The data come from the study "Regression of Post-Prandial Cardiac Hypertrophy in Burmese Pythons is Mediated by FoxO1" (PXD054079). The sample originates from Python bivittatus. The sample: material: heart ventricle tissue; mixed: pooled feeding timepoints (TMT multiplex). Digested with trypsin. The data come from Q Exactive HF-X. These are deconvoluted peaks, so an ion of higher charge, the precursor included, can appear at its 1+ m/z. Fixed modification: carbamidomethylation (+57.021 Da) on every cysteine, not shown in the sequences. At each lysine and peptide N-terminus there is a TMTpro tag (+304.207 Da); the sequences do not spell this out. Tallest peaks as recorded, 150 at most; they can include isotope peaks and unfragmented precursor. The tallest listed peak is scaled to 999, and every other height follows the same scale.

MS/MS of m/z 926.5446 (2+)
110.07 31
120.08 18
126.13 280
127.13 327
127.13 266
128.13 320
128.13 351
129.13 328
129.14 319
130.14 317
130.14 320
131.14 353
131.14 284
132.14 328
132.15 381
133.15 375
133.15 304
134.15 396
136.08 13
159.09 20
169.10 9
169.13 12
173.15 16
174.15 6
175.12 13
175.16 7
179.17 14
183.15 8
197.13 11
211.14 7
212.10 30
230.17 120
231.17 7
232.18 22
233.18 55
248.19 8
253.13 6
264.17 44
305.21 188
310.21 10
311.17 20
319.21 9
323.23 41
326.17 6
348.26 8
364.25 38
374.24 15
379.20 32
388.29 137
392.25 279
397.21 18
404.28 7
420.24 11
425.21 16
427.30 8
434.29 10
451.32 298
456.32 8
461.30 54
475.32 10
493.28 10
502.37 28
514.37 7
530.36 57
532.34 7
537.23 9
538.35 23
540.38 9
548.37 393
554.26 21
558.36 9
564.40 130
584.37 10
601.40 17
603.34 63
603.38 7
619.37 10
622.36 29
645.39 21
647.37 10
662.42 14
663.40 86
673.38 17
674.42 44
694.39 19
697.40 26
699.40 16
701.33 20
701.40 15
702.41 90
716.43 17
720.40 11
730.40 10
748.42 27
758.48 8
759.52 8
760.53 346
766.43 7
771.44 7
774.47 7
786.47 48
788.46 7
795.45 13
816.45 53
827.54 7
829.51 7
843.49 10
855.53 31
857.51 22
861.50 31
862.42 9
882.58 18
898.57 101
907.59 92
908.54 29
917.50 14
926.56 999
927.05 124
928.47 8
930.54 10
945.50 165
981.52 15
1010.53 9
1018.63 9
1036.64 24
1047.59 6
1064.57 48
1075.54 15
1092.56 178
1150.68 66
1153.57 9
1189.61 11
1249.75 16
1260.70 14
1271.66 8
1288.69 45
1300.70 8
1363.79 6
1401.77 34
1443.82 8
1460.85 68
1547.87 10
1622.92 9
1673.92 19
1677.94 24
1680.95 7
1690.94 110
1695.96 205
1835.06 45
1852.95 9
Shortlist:
* SPNVNEFPVLK | 99%
Mods: only the fixed ones; Formula: C73[13C]14H140N16[15N]4O23; Precursor error: -0.3 ppm; Bonds covered: 10 of 10; Stretches of unproven order: none
Matched peaks: 451.32 = y1, 564.40 = y2, 760.53 = y4, 907.59 = y5, 1036.64 = y6, 1150.68 = y7, 1249.75 = y8, 1363.79 = y9, 1460.85 = y10, 392.25 = b1, 603.34 = b3, 702.41 = b4, 816.45 = b5, 945.50 = b6, 1092.56 = b7, 1189.61 = b8, 1288.69 = b9, 1401.77 = b10, 434.29 = y1-NH3, 1018.63 = y6-H2O, 1443.82 = y10-NH3, 928.47 = b6-NH3, 1075.54 = b7-NH3, 1271.66 = b9-NH3, 364.25 = a1, 461.30 = a2, 674.42 = a4, 788.46 = a5, 917.50 = a6, 1064.57 = a7, 1260.70 = a9, 169.13 = PV-CO internal, 197.13 = PV internal, 212.10 = PN internal, 310.21 = PVL internal, 311.17 = PNV internal, 425.21 = PNVN internal, 554.26 = PNVNE internal, 701.33 = PNVNEF internal, 120.08 = immonium F, 305.21 = cleaved tag, 126.13 = reporter ion, 127.13 = reporter ion, 127.13 = reporter ion, 128.13 = reporter ion, 128.13 = reporter ion, 129.13 = reporter ion, 129.14 = reporter ion, 130.14 = reporter ion, 130.14 = reporter ion, 131.14 = reporter ion, 131.14 = reporter ion, 132.14 = reporter ion, 132.15 = reporter ion, 133.15 = reporter ion, 133.15 = reporter ion, 134.15 = reporter ion